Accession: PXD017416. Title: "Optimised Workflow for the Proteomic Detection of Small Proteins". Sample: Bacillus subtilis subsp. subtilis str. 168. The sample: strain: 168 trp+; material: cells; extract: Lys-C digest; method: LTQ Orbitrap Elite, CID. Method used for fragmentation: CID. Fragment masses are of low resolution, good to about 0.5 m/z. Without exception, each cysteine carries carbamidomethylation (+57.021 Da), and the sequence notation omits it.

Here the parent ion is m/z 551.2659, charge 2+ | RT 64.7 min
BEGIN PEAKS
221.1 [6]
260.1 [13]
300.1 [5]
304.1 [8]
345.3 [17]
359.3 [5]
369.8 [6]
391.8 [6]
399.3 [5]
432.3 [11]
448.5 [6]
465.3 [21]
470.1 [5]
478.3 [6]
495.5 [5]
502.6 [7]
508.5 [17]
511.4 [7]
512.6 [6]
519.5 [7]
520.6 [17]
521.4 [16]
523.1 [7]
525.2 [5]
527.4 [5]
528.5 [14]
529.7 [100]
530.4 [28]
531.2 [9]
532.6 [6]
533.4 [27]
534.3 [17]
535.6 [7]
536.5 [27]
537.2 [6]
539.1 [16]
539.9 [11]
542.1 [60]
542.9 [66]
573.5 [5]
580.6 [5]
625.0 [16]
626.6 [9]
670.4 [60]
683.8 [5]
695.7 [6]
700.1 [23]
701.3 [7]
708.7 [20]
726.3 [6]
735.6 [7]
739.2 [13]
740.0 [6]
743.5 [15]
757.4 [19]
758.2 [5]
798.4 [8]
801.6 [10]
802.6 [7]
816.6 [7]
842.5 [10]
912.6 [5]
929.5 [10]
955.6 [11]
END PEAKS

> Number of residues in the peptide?
Number of residues: 9.

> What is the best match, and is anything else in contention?
[Carbamyl]-EMQPDIPTK
Certainty: 0.85
Also possible: something unlisted (confidence 0.15)

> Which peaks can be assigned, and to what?
304.1 -> b2, 345.3 -> y3, 432.3 -> b3, 465.3 -> y8++, 542.1 -> precursor-H2O++, 573.5 -> y5, 670.4 -> y6, 757.4 -> b6, 758.2 -> b6 isotope, 912.6 -> y8-NH3, 929.5 -> y8, 955.6 -> b8

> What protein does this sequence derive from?
Lipoyl synthase (lipA, O32129), residues 195 to 203.

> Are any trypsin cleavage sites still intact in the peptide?
None present.

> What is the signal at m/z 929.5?
The peak at m/z 929.5 is assigned to y8, which represents the last 8 residues (MQPDIPTK), charge 1+.